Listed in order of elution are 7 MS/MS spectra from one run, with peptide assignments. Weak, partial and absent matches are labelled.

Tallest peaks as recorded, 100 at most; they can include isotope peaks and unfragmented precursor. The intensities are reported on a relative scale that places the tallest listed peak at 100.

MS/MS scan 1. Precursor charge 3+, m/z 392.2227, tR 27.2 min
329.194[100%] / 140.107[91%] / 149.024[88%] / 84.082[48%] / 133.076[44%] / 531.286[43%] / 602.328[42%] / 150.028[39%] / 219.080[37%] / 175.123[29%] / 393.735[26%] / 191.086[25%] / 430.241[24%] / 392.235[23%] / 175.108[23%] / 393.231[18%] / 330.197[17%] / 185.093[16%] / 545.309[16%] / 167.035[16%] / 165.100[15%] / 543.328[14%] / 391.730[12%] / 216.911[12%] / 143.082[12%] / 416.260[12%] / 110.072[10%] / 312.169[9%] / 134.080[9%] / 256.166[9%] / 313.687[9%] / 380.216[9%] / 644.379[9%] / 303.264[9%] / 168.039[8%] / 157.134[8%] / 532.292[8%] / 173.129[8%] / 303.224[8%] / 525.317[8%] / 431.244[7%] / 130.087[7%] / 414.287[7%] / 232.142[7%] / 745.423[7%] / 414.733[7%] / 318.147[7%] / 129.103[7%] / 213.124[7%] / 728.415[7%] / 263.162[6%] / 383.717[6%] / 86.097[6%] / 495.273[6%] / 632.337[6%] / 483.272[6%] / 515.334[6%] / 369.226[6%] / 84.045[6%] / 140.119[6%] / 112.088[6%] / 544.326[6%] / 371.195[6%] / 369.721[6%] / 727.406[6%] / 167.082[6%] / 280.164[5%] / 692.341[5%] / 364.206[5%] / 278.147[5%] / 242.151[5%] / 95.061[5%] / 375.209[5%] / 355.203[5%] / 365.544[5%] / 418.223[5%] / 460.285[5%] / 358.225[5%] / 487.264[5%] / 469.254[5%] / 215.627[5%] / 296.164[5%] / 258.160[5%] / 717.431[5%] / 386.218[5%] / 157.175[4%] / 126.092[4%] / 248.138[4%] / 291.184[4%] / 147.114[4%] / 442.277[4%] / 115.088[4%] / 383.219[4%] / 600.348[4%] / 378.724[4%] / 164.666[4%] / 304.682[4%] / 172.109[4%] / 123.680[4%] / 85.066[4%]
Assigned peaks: y(2) (232.142), y(3) (329.194), y(3)^2+ (165.100), y(4) (430.241), y(4)^2+ (215.627), y(5) (531.286), y(6) (632.337), b(2) (258.160), b(3) (442.277), b(4) (543.328), b(5) (644.379), b(6) (745.423), y(3)-17 (312.169), b(4)-18 (525.317), b(4)-18^2+ (263.162), b(5)-18^2+ (313.687), b(6)-18 (727.406), b(6)-18^2+ (364.206), b(7)-18^2+ (414.733), a(3) (414.287), a(4) (515.334), a(6) (717.431), precursor-18^3+ (386.218), imm(R-17) (112.088), y(3) isotope (330.197), y(4) isotope (431.244), y(5) isotope (532.292), b(4) isotope (544.326)
Hits:
1. TRK[Propionyl]TTTTPGR 90%
Modified residues: propionylation on K3 | Matched intensity: 28%

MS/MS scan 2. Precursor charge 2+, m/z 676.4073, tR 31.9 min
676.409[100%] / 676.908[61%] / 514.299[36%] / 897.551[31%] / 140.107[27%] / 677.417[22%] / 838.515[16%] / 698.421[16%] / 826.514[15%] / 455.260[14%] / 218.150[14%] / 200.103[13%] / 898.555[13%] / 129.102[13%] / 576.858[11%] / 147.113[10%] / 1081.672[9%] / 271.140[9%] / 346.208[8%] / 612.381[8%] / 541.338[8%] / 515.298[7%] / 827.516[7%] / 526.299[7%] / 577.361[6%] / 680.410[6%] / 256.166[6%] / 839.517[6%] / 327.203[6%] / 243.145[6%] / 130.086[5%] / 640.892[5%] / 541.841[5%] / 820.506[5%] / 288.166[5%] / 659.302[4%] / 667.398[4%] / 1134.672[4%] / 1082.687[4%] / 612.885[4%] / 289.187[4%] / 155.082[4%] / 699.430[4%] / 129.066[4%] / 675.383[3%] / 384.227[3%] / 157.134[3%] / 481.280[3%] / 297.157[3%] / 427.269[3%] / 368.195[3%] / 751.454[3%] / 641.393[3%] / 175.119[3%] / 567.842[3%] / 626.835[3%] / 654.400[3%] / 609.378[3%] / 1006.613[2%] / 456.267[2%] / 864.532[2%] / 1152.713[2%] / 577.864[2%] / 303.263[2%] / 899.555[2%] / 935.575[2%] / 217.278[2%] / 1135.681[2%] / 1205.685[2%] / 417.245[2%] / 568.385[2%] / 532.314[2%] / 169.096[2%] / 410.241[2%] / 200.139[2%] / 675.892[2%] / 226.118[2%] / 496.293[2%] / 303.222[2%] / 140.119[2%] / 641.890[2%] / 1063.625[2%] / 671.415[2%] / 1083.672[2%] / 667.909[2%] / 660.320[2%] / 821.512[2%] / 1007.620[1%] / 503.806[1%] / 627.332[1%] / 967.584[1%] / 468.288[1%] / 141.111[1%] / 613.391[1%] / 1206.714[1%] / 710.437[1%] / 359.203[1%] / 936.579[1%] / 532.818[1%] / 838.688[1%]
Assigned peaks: y(1) (147.113), y(2) (218.150), y(3) (289.187), y(4) (346.208), y(5) (417.245), y(6) (514.299), y(7) (698.421), y(8) (826.514), y(9) (897.551), y(10) (1081.672), y(10)^2+ (541.338), y(11) (1152.713), y(11)^2+ (576.858), y(12)^2+ (612.381), y(13)^2+ (640.892), b(2) (129.066), b(3) (200.103), b(4) (271.140), b(5) (455.260), b(6) (526.299), b(7) (654.400), b(8) (838.515), b(9) (935.575), b(9)^2+ (468.288), b(10) (1006.613), b(10)^2+ (503.806), b(11) (1063.625), b(11)^2+ (532.314), b(12) (1134.672), b(12)^2+ (567.842), b(13) (1205.685), y(1)-18 (129.102), y(1)-17 (130.086), y(2)-18 (200.139), y(12)-17 (1206.714), b(8)-18 (820.506), a(4) (243.145), a(5) (427.269), precursor-18^2+ (667.398), precursor^2+ (676.409), internal-PA (169.096), internal-PAG (226.118), internal-AK[Propionyl] (256.166), internal-PAGA (297.157), internal-AAK[Propionyl] (327.203), internal-PAGAA (368.195), internal-GAAK[Propionyl] (384.227), internal-K[Propionyl]PAG (410.241), internal-K[Propionyl]AKK[Propionyl] (568.385), b(5) isotope (456.267), y(6) isotope (515.298), b(11)^2+ isotope (532.818), y(10)^2+ isotope (541.841), y(11)^2+ isotope (577.361), y(11)^2+ 2nd isotope (577.864), y(12)^2+ isotope (612.885), y(12)^2+ 2nd isotope (613.391), y(13)^2+ isotope (641.393), y(13)^2+ 2nd isotope (641.890), precursor^2+ isotope (676.908), y(7) isotope (699.430), b(8)-18 isotope (821.512), y(8) isotope (827.516), b(8) isotope (839.517), y(9) isotope (898.555), y(9) 2nd isotope (899.555), b(9) isotope (936.579), b(10) isotope (1007.620), b(12) isotope (1135.681)
Hits:
1. AGAAK[Propionyl]AKK[Propionyl]PAGAAK 90%
Modified residues: propionylation on K5 and propionylation on K8 | Matched intensity: 82%

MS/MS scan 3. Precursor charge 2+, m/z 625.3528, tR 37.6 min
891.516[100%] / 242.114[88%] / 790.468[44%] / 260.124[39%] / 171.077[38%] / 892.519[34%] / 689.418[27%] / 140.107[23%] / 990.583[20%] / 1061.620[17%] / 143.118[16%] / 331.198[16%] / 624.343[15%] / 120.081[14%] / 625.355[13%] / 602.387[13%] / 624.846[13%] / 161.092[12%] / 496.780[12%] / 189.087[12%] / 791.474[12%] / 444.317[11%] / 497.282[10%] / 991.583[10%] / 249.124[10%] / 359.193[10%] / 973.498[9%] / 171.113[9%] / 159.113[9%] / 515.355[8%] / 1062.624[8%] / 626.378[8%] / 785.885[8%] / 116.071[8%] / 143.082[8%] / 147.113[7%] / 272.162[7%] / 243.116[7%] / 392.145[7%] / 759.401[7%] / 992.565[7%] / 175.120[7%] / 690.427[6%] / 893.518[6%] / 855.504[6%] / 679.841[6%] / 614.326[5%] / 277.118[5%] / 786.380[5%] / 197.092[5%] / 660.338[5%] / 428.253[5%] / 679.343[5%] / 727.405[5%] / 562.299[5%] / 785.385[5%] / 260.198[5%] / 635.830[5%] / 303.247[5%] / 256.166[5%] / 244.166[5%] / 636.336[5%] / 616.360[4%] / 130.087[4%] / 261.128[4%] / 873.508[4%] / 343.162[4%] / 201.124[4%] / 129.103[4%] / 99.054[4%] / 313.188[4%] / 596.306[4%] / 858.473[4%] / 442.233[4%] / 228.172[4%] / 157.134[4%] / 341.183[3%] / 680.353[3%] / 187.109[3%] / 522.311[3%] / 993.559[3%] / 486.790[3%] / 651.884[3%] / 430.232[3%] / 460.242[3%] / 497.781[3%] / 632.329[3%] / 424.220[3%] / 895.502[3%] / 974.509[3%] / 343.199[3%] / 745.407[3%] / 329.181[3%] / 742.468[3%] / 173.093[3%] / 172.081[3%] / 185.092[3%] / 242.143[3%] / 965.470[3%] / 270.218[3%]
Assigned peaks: y(1) (147.113), y(2) (260.198), y(3) (444.317), y(4) (515.355), y(5) (602.387), y(6) (689.418), y(7) (790.468), y(8) (891.516), y(9) (990.583), y(10) (1061.620), b(2) (189.087), b(3) (260.124), b(4) (359.193), b(5) (460.242), y(1)-18 (129.103), y(1)-17 (130.087), y(8)-18 (873.508), y(9)-18^2+ (486.790), y(10)-18^2+ (522.311), b(2)-18 (171.077), b(3)-18 (242.114), b(4)-18 (341.183), b(5)-18 (442.233), a(2) (161.092), a(4) (331.198), precursor^2+ (625.355), internal-AV-28 (143.118), internal-AV (171.113), internal-TA (173.093), internal-VT (201.124), internal-AK[Propionyl]-28 (228.172), internal-AK[Propionyl] (256.166), internal-TAV (272.162), internal-SAK[Propionyl] (343.199), internal-SSAK[Propionyl] (430.232), b(2)-18 isotope (172.081), b(3)-18 isotope (243.116), b(3) isotope (261.128), y(6) isotope (690.427), y(7) isotope (791.474), y(8) isotope (892.519), y(8) 2nd isotope (893.518), y(9) isotope (991.583), y(10) isotope (1062.624)
Hits:
1. STAVTTSSAK[Propionyl]IK 90%
Modified residues: propionylation on K10 | Matched intensity: 67%

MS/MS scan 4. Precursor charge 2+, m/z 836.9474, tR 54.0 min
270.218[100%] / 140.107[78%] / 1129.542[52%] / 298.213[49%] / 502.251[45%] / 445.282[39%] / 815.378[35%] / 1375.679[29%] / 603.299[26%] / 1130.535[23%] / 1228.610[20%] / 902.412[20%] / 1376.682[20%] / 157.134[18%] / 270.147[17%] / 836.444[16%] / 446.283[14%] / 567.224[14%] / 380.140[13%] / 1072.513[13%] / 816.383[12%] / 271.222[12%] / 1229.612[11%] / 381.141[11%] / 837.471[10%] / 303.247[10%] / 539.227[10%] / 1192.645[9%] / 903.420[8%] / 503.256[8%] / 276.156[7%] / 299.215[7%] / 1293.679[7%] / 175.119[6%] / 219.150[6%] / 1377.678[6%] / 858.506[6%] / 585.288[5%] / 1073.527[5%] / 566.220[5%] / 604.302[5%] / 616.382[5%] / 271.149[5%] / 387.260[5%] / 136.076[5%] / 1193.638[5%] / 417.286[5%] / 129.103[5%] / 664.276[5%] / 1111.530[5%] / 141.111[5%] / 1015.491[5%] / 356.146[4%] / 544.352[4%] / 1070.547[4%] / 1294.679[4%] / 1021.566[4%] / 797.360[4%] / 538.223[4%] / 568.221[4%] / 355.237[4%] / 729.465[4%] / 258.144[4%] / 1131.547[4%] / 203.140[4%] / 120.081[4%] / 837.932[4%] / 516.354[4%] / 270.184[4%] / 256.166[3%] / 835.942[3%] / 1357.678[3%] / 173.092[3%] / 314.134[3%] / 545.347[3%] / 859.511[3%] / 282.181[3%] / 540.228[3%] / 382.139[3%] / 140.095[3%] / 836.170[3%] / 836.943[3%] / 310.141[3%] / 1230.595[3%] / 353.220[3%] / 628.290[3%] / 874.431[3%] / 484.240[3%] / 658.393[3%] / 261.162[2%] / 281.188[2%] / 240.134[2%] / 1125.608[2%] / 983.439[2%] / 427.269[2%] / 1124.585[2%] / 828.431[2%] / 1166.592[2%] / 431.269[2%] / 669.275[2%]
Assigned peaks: y(2) (276.156), y(4) (502.251), y(5) (603.299), y(7) (815.378), y(8) (902.412), y(9) (1015.491), y(10) (1072.513), y(11) (1129.542), y(12) (1228.610), y(13) (1375.679), b(2) (298.213), b(3) (445.282), b(4) (544.352), b(6) (658.393), b(8) (858.506), y(1)-18 (129.103), y(2)-18 (258.144), y(4)-18 (484.240), y(5)-18 (585.288), y(7)-18 (797.360), y(11)-18 (1111.530), y(13)-18 (1357.678), b(2)-17 (281.188), b(3)-18 (427.269), a(1) (157.134), a(2) (270.218), a(3) (417.286), a(4) (516.354), precursor-17^2+ (828.431), precursor^2+ (836.943), internal-IF (261.162), internal-PDT (314.134), internal-PEE (356.146), internal-PDTPE (540.228), internal-PDTPEE (669.275), imm(F) (120.081), a(2) isotope (271.222), b(2) isotope (299.215), b(3) isotope (446.283), y(4) isotope (503.256), y(5) isotope (604.302), y(7) isotope (816.383), b(8) isotope (859.511), y(8) isotope (903.420), y(12) isotope (1229.612), y(13) isotope (1376.682), y(13) 2nd isotope (1377.678)
Hits:
1. K[Propionyl]IFVGGLSPDTPEEK 90%
Modified residues: propionylation on K1 | Matched intensity: 63%

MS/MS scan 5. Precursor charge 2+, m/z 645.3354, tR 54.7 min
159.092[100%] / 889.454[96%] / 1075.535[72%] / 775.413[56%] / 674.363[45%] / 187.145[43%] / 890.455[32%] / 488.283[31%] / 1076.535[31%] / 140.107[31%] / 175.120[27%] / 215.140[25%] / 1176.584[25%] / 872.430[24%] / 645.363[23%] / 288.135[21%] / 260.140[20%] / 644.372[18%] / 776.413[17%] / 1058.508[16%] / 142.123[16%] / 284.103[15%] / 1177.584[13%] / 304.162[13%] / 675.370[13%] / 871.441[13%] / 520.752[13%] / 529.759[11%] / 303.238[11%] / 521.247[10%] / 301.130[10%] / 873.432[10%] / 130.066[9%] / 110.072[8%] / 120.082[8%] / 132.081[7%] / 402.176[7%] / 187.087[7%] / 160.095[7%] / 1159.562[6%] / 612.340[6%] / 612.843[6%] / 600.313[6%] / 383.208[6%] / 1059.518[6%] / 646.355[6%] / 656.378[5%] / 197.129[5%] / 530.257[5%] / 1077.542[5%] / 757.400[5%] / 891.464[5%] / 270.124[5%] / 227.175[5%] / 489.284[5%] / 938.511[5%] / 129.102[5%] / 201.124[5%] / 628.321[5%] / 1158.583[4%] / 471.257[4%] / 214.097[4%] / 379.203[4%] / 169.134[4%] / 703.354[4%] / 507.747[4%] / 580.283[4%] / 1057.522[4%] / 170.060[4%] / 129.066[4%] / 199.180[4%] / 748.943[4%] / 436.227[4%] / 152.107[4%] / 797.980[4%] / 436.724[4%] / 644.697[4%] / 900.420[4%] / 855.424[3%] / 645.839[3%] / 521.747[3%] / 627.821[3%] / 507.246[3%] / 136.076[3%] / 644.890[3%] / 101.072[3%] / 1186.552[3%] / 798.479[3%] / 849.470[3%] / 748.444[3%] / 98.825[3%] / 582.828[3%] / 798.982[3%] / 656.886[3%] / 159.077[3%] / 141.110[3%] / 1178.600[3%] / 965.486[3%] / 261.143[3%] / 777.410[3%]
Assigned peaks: y(1) (175.120), y(2) (304.162), y(3) (488.283), y(4) (674.363), y(5) (775.413), y(6) (889.454), y(7) (1075.535), y(8) (1176.584), b(2) (215.140), y(3)-17 (471.257), y(5)-18 (757.400), y(5)-18^2+ (379.203), y(6)-18 (871.441), y(6)-17 (872.430), y(6)-18^2+ (436.227), y(7)-18 (1057.522), y(7)-17 (1058.508), y(7)-17^2+ (529.759), y(8)-17 (1159.562), y(8)-17^2+ (580.283), b(2)-18 (197.129), b(3)-18 (383.208), a(2) (187.145), internal-TW-28 (260.140), internal-TW-18 (270.124), internal-TW (288.135), internal-WN (301.130), internal-TWN (402.176), imm(W) (159.092), imm(W) isotope (160.095), internal-TW-28 isotope (261.143), y(3) isotope (489.284), y(7)-17^2+ isotope (530.257), y(4) isotope (675.370), y(5) isotope (776.413), y(5) 2nd isotope (777.410), y(6)-17 isotope (873.432), y(6) isotope (890.455), y(6) 2nd isotope (891.464), y(7)-17 isotope (1059.518), y(7) isotope (1076.535), y(7) 2nd isotope (1077.542), y(8) isotope (1177.584)
Hits:
1. ITWNTWK[Propionyl]ER 90%
Modified residues: propionylation on K7 | Matched intensity: 71%

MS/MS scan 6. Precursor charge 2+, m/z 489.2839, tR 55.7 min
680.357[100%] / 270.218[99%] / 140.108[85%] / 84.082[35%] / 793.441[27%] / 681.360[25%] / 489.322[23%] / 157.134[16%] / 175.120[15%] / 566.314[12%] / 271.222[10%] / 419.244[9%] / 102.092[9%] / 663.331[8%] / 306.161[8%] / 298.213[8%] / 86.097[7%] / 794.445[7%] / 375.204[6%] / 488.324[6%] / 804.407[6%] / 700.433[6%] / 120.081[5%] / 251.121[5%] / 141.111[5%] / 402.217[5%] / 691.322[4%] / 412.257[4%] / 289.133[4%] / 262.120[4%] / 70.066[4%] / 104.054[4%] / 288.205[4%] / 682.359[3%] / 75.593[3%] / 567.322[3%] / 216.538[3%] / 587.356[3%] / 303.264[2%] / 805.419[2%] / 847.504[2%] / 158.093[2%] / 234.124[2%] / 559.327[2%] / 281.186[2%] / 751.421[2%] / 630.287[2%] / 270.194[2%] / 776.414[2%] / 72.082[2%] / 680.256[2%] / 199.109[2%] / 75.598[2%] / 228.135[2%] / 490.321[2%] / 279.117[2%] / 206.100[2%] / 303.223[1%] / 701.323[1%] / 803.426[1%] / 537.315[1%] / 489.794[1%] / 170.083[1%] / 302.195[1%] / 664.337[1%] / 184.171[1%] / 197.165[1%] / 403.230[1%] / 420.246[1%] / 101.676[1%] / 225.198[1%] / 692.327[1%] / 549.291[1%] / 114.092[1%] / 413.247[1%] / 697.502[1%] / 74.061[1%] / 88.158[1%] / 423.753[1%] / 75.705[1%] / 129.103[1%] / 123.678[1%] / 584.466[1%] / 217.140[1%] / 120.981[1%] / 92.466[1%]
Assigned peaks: y(1) (175.120), y(2) (306.161), y(3) (419.244), y(4) (566.314), y(5) (680.357), y(6) (793.441), b(2) (298.213), b(3) (412.257), b(4) (559.327), y(1)-17 (158.093), y(2)-17 (289.133), y(3)-17 (402.217), y(4)-17 (549.291), y(5)-17 (663.331), y(6)-17 (776.414), b(2)-17 (281.186), a(1) (157.134), a(2) (270.218), internal-IN (228.135), internal-NF-28 (234.124), internal-NF (262.120), internal-INF (375.204), imm(L/I) (86.097), imm(M) (104.054), imm(F) (120.081), a(2) isotope (271.222), y(3) isotope (420.246), y(4) isotope (567.322), y(5)-17 isotope (664.337), y(5) isotope (681.360), y(5) 2nd isotope (682.359), y(6) isotope (794.445)
Hits:
1. K[Propionyl]INFLMR 80%
2. [Propionyl]-KINFLMR 10%

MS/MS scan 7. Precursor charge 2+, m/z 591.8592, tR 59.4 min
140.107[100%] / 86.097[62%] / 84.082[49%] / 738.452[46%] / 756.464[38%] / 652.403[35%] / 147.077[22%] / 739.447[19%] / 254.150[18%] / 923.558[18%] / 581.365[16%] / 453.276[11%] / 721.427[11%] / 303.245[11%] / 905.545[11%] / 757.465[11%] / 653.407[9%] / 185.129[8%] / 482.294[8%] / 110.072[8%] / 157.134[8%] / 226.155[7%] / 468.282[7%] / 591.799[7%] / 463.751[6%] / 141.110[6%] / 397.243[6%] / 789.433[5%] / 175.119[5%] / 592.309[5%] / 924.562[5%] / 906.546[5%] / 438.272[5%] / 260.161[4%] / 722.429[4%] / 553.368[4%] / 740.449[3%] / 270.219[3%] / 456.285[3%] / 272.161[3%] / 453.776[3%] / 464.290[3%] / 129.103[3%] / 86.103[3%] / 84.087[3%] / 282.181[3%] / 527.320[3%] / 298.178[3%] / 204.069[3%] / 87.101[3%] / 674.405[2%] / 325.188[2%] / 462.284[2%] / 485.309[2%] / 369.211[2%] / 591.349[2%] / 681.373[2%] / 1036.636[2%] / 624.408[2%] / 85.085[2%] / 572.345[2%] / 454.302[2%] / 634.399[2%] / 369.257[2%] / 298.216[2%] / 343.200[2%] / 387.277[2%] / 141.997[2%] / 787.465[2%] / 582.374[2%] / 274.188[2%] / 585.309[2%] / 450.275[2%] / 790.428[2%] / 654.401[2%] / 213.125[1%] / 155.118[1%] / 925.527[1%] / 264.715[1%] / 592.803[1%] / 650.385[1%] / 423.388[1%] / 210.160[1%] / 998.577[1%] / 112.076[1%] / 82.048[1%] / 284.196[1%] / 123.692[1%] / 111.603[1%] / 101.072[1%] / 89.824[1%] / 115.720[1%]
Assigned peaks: y(2) (147.077), y(3) (260.161), y(10) (998.577), b(1) (185.129), b(2) (282.181), b(3) (369.211), b(4) (482.294), b(5) (581.365), b(6) (652.403), b(8) (923.558), b(8)^2+ (462.284), b(9) (1036.636), b(4)-18 (464.290), b(6)-18 (634.399), b(7)-18 (721.427), b(8)-18 (905.545), b(8)-18^2+ (453.276), a(1) (157.134), a(4) (454.302), a(5) (553.368), a(6) (624.408), internal-LVA (284.196), internal-PSL (298.178), internal-ASK[Propionyl]-18 (325.188), internal-ASK[Propionyl] (343.200), internal-PSLV (397.243), internal-ASK[Propionyl]L (456.285), internal-PSLVA (468.282), imm(K-17) (84.082), imm(L/I) (86.097), imm(K-17) isotope (85.085), imm(L/I) isotope (87.101), b(8)-18^2+ isotope (453.776), b(5) isotope (582.374), b(6) isotope (653.407), b(7)-18 isotope (722.429), b(8)-18 isotope (906.546), b(8) isotope (924.562)
Hits:
1. [Propionyl]-KPSLVASK[Propionyl]LAG 45%
2. K[Propionyl]PSLVASK[Propionyl]LAG 40%

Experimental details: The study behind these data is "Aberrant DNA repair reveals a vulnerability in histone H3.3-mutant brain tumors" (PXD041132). The sample was sourced from Homo sapiens. For digestion, trypsin was used. The peptide ions were fragmented by HCD; the mass spectrometer was Q Exactive HF.